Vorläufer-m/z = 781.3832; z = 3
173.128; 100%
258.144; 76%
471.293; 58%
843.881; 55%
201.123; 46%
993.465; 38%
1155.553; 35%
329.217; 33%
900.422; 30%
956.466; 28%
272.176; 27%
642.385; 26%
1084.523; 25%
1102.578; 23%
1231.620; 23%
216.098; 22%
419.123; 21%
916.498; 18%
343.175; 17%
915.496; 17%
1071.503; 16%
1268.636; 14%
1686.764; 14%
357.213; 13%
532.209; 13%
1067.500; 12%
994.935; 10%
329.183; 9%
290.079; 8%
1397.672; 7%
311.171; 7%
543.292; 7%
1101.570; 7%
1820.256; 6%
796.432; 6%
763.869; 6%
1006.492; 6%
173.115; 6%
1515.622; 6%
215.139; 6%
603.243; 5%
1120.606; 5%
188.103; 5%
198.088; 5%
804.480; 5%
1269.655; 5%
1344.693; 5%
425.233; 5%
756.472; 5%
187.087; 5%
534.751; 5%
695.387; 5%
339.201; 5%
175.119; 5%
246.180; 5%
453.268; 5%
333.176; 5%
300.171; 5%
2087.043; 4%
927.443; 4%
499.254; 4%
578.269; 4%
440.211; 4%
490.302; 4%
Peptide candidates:
* SLGVWIC[Carbamidomethyl]EELAQC[Carbamidomethyl]TSHPQVK [0.99]
Modifications: carbamidomethylation on C7 and carbamidomethylation on C13; Chemical formula: C101H160N28O32S2; Precursor mass error: +3.5 ppm; Share of listed intensity explained: 72%; Observed mass: 2341.128 Da
Assignments: 246.18 -> y2, 471.29 -> y4, 695.39 -> y6, 796.43 -> y7, 956.47 -> y8, 1084.52 -> y9, 1155.55 -> y10, 1268.64 -> y11, 1397.67 -> y12, 763.87 -> y13 2+, 1686.76 -> y14, 843.88 -> y14 2+, 900.42 -> y15 2+, 993.47 -> y16 2+, 1071.50 -> y18 2+, 201.12 -> b2, 258.14 -> b3, 357.21 -> b4, 543.29 -> b5, 1067.50 -> y9-NH3, 339.20 -> b4-H2O, 927.44 -> b8-H2O, 173.13 -> a2, 329.22 -> a4, 272.18 -> WI-CO internal, 290.08 -> C[Carbamidomethyl]E internal, 300.17 -> WI internal, 343.18 -> GVW internal, 419.12 -> C[Carbamidomethyl]EE internal, 532.21 -> IC[Carbamidomethyl]EE internal

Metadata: Species sampled: Homo sapiens. Recorded for this sample: material: peripheral blood mononuclear cell nuclear extract; treatment: none (nuclear proteome); extract: nuclear extract, FASP digest; method: label-free, SAX fractionation; fraction: SAX pH 5. The experiment used HCD for fragmentation.